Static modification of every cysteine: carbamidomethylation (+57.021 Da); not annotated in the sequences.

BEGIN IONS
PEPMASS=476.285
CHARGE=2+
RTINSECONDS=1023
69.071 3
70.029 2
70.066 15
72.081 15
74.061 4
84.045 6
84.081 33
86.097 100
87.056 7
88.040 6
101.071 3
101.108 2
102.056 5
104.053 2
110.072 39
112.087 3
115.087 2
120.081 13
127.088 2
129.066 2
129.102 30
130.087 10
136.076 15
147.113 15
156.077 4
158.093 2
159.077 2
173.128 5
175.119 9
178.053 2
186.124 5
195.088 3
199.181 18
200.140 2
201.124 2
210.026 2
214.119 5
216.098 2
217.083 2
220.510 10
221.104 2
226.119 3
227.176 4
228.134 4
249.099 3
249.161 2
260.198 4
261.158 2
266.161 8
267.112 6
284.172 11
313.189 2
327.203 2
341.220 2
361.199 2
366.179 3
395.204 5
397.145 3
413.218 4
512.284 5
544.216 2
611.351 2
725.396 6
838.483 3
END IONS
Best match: ILNVVEHK
Assignment confidence: 99%
Modified residues: none; Formula: C43H74N12O12; Share of listed intensity explained: 73%; Backbone bonds with an ion: 7 of 7; Species: Plasmodium falciparum; Neutral mass: 950.555 Da
Assigned peaks: 72.08 Imm-V, 84.05 Imm-E-H2O, 84.08 Imm-K-NH3, 86.10 Imm-L/I, 87.06 Imm-N, 101.11 Imm-K, 102.06 Imm-E, 110.07 Imm-H, 129.10 y1-H2O, 130.09 y1-NH3, 147.11 y1, 186.12 int. NV-CO, 199.18 a2, 200.14 int. LN-CO, 214.12 int. NV, 227.18 b2, 228.13 int. LN, 249.10 int. EH-H2O, 266.16 y2-H2O, 267.11 int. EH, 284.17 y2, 313.19 int. NVV, 327.20 int. LNV, 341.22 b3, 366.18 int. VEH, 395.20 y3-H2O, 413.22 y3, 512.28 y4, 611.35 y5, 725.40 y6, 838.48 y7

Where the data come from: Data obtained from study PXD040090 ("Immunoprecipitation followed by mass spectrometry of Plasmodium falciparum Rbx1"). The sample was prepared from Plasmodium falciparum 3D7. The sample: genotype: episomal PfRbx1-myc expression; treatment: Myc-Trap immunoprecipitation; extract: anti-Myc immunoprecipitate eluate. The peptides result from digestion with trypsin. Which instrument and fragmentation? Q Exactive HF and HCD.